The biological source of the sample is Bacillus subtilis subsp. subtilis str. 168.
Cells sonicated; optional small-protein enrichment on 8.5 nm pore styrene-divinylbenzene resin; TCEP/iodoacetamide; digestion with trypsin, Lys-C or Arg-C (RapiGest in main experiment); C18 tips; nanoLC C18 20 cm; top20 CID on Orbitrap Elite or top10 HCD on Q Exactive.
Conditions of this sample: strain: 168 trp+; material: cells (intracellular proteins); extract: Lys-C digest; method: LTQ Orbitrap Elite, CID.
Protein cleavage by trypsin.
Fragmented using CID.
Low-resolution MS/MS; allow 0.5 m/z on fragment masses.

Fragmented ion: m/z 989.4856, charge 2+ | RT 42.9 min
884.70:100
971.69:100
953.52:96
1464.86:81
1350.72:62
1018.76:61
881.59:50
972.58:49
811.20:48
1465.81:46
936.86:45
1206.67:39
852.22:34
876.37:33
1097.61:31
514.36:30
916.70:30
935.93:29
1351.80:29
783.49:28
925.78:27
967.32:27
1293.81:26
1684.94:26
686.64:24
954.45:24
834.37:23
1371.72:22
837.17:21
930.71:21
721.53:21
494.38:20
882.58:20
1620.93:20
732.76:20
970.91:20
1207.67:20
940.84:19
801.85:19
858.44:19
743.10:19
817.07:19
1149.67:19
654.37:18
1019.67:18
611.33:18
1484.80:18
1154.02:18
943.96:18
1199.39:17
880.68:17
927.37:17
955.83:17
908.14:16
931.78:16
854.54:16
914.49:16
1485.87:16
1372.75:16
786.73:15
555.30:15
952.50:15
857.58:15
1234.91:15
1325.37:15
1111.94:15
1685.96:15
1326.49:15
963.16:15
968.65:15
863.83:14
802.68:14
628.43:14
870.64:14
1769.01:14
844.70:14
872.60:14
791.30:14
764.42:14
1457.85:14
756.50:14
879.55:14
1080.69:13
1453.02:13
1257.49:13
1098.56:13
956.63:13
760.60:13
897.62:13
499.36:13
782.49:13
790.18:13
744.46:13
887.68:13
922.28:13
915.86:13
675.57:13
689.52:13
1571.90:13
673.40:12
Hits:
1) PLFGVNGSGMHC(+57.02)NLSLFK: secure, 99%
Chemical formula: C88H136N24O24S2; Precursor error: -1.7 ppm; Matched intensity: 39%; Protein's organism: Bacillus subtilis; Residues whose order the peaks leave open: P1-L2, F17-K18
Peak annotations: 494.38 (y4); 514.36 (b5); 628.43 (b6); 721.53 (y6); 744.46 (a8); 782.49 (y14^2); 811.20 (y15^2); 881.59 (y7); 882.58 (y7 isotope); 884.70 (y16^2); 1018.76 (y8); 1019.67 (y8 isotope); 1097.61 (b11); 1098.56 (b11 isotope); 1149.67 (y9); 1206.67 (y10); 1207.67 (y10 isotope); 1293.81 (y11); 1350.72 (y12); 1351.80 (y12 isotope); 1371.72 (b13); 1372.75 (b13 isotope); 1464.86 (y13); 1465.81 (y13 isotope); 1484.80 (b14); 1485.87 (b14 isotope); 1571.90 (b15); 1620.93 (y15); 1684.94 (b16); 1685.96 (b16 isotope)